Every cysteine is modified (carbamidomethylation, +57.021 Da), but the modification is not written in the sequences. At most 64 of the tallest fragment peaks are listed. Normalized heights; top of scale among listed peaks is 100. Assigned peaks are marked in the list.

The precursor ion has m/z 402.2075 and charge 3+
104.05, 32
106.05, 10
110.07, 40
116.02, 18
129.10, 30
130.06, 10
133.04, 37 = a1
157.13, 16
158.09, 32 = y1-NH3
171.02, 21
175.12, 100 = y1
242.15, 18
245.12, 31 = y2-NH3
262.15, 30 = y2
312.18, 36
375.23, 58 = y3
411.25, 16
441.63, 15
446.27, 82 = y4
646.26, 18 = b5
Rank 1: CNKENIALSR
How sure: 99%
Alternative assignments: none found
Modifications: only the fixed ones | Molecular formula: C48H85N17O17S | Error: -1.9 ppm | Matched intensity: 60% | Backbone bonds with an ion: 5 of 9 | Protein: LY6/PLAUR domain containing 8 like 2 (Lypd8l2, D3ZFP5) | Position in protein: 108-117 | Protein's organism: Rattus norvegicus | Neutral mass: 1203.601 Da | Residues whose order the peaks leave open: C1-N5

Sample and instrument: Derived from Rattus norvegicus. Experimental condition: method: nanoLC-MS/MS, data-dependent acquisition, label-free. Proteolysis: trypsin.